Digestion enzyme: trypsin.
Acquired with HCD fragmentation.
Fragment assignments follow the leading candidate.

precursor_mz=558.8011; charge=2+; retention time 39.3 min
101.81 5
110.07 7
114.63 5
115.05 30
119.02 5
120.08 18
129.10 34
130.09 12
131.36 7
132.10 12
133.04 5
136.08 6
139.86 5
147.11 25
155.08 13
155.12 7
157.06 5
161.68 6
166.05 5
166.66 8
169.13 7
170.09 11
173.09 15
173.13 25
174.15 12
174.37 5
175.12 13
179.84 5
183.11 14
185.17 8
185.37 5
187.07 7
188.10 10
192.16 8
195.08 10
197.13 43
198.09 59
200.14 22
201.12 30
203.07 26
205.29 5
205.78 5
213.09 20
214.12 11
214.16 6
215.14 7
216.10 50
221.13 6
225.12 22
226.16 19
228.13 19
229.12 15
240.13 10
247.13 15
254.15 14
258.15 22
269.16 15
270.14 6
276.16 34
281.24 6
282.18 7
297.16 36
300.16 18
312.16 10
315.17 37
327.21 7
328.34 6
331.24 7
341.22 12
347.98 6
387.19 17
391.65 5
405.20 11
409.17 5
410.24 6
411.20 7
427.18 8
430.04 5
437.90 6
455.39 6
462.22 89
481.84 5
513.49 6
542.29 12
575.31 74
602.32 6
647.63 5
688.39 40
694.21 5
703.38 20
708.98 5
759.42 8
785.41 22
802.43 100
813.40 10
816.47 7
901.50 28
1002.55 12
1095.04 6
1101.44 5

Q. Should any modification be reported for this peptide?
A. Yes, as follows: carbamylation on the N-terminus.

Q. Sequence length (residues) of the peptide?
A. Number of residues: 10.

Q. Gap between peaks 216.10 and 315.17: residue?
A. Here the gap is 99.07, a match for valine (V) with its residue mass of 99.07.

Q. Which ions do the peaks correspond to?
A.
y(1)	147.11
y(2)	276.16
y(3)	405.20
y(4)	462.22
y(5)	575.31
y(6)	688.39
y(7)	802.43
y(8)	901.50
y(9)	1002.55
b(1)	115.05
b(2)	216.10
b(3)	315.17
b(5)	542.29
y(1)-H2O	129.10
y(1)-NH3	130.09
y(2)-H2O	258.15
y(3)-H2O	387.19
y(7)-NH3	785.41
b(2)-H2O	198.09
b(3)-H2O	297.16
b(4)-H2O	411.20
a(2)	188.10
internal TV-CO	173.13
internal TV-H2O	183.11
internal GE	187.07
internal NL-CO	200.14
internal TV	201.12
internal VN	214.12
internal NL	228.13
internal LGE	300.16
internal VNL	327.21
internal NLL	341.22

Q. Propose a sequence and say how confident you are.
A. (+43.01)-ATVNLLGEEK
Conf.: confident, 99%

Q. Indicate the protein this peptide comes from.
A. Receptor expression-enhancing protein 5 (REEP5, Q00765), residues 177 to 186.

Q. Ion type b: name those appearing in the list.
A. b1, b2, b3 and b5.